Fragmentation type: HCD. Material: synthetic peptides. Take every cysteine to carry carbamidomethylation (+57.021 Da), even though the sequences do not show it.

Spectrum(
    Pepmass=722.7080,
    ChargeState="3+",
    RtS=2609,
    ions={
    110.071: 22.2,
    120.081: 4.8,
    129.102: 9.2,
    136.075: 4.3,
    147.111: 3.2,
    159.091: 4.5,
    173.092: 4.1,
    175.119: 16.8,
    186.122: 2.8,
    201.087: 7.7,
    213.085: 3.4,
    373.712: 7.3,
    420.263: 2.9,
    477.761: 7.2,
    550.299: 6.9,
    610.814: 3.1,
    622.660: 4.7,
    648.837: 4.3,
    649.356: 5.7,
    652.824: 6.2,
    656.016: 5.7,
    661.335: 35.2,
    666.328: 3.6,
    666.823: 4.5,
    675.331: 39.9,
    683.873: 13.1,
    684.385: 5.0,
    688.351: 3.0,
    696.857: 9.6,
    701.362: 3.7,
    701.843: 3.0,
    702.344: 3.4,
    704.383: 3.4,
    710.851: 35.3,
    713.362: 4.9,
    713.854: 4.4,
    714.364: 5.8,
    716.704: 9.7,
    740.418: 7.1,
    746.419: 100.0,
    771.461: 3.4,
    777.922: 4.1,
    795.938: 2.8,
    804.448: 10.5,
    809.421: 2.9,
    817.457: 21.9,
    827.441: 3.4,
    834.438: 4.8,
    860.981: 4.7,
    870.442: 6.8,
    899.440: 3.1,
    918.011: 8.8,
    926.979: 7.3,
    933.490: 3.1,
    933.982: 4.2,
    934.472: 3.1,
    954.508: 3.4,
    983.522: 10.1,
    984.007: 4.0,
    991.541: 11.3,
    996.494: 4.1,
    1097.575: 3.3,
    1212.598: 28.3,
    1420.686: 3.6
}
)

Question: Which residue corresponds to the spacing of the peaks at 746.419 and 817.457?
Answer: The residue mass of alanine (A) is 71.037, which matches the gap of 71.038.

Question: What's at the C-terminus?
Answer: R = arginine.

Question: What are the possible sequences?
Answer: AELWVRDINDHAPVFLDR [99%]

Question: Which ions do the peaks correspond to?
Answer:
175.119  y1 +R
550.299  y4 +FLD
649.356  y5 +V
746.419  y6 +P
373.712  y6^2+
817.457  y7 +A
954.508  y8 +H
477.761  y8^2+
648.837  y11^2+ +IND
926.979  y15^2+
656.016  y16^3+ +L
201.087  b2 +AE
870.442  b7
983.522  b8 +I
1097.575  b9 +N
1212.598  b10 +D
675.331  b11^2+ +H
1420.686  b12 +A
710.851  b12^2+
996.494  b17^2+
666.328  b11-18^2+
666.823  b11-17^2+
701.843  b12-18^2+
702.344  b12-17^2+
173.092  a2
716.704  parent-18^3+
110.071  H immonium
120.081  F immonium
159.091  W immonium